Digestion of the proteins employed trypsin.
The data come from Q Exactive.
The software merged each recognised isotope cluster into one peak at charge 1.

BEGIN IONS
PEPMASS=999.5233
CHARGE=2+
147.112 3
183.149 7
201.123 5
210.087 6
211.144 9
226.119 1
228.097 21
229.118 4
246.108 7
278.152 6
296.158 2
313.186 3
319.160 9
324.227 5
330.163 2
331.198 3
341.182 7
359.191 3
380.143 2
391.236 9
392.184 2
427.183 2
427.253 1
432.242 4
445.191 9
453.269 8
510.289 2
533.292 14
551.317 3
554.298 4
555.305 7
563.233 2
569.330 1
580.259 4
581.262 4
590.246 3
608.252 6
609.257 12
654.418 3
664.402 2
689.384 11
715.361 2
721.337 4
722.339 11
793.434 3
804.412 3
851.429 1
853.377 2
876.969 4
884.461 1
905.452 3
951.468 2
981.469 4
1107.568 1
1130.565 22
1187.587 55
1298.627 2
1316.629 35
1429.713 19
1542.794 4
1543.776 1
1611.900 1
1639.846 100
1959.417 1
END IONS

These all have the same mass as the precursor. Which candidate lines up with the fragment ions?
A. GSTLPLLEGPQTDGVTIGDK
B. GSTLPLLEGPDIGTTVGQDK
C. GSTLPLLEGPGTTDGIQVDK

Choice A, GSTLPLLEGPQTDGVTIGDK. Tally of matched b and y ions: 18 for A, 12 for B and 12 for C.

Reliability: very high
Peak assignments:
  147.112 y1
  319.160 y3
  432.242 y4
  533.292 y5
  689.384 y7
  804.412 y8
  905.452 y9
  1130.565 y11
  1187.587 y12
  1316.629 y13
  1429.713 y14
  715.361 y14++
  1542.794 y15
  1639.846 y16
  876.969 y17++
  246.108 b3
  359.191 b4
  569.330 b6
  1298.627 y13-H2O
  228.097 b3-H2O
  341.182 b4-H2O
  551.317 b6-H2O
  664.402 b7-H2O
  331.198 a4
  183.149 int LP-CO
  201.123 int VT
  211.144 int LP
  226.119 int PQ
  324.227 int LPL
  453.269 int PLLE
  510.289 int PLLEG